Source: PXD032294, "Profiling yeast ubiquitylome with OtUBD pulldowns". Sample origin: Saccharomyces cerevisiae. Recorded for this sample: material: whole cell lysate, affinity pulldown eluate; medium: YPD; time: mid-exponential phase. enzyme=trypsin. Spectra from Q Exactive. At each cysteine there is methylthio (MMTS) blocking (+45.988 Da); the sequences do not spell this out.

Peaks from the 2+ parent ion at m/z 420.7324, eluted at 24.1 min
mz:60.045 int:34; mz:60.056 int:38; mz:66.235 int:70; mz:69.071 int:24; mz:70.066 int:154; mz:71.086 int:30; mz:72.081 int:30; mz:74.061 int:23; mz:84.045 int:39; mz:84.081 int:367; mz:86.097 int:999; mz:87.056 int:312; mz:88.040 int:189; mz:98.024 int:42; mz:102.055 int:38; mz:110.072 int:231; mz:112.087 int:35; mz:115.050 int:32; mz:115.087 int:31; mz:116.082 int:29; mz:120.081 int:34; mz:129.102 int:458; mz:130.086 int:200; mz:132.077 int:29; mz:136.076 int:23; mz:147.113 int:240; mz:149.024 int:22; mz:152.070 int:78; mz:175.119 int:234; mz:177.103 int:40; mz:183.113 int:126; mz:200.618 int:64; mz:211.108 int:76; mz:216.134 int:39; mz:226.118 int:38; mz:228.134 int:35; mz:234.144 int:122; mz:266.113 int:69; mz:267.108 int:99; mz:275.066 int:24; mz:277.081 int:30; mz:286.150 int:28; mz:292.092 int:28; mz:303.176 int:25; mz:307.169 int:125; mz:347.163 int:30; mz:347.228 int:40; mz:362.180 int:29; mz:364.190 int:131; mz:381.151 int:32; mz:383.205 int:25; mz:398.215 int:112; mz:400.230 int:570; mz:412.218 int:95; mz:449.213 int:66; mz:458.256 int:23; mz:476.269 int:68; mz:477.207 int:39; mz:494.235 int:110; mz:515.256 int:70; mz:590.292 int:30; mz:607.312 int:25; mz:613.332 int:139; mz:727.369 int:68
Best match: LNHELSK
Confidence: near certain, 99%
Formula: C36H61N11O12
Theoretical neutral mass: 839.4501 Da
Matched intensity: 63%
Neutral mass: 839.450 Da
Assignments:
| m/z | ion |
|---|---|
| 60.045 | imm(S) |
| 84.045 | imm(E-H2O) |
| 84.081 | imm(K-NH3) |
| 86.097 | imm(L/I) |
| 87.056 | imm(N) |
| 102.055 | imm(E) |
| 110.072 | imm(H) |
| 129.102 | y1-H2O |
| 130.086 | y1-NH3 |
| 147.113 | y1 |
| 211.108 | b2-NH3 |
| 216.134 | y2-H2O |
| 228.134 | b2 |
| 234.144 | y2 |
| 267.108 | internal HE |
| 307.169 | y5 2+ |
| 347.228 | y3 |
| 364.190 | y6 2+ |
| 381.151 | internal NHE |
| 412.218 | prec-NH3 2+ |
| 458.256 | y4-H2O |
| 476.269 | y4 |
| 477.207 | b4-NH3 |
| 494.235 | b4 |
| 590.292 | b5-NH3 |
| 607.312 | b5 |
| 613.332 | y5 |
| 727.369 | y6 |